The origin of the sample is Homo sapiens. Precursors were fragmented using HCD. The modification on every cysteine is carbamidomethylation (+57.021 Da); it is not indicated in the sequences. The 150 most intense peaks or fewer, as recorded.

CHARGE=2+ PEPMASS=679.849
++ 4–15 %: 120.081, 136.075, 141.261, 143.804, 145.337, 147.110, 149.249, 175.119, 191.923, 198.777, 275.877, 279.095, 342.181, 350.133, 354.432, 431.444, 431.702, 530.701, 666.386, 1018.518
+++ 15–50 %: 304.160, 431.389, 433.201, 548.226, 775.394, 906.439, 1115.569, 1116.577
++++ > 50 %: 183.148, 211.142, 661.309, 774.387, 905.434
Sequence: SGVPLMILDEER (prob. 0.99)
Modified residues: none; Elemental formula: C58H99N15O20S; Theoretical neutral mass: 1357.6912 Da; Protein: Securin (PTTG1, O95997); Organism: Homo sapiens; Observed mass: 1357.683 Da; Order not fixed by the main ion series: S1-V3
Fragment annotation: y7 (905.434), internal PL (211.142), internal PL-CO (183.148), y6 (774.387), y5 (661.309), y7 isotope (906.439), y9 isotope (1116.577), y9 (1115.569), y6 isotope (775.394), y4 (548.226), y3 (433.201), y2 (304.160), y1 (175.119), internal PLM (342.181), y8 (1018.518)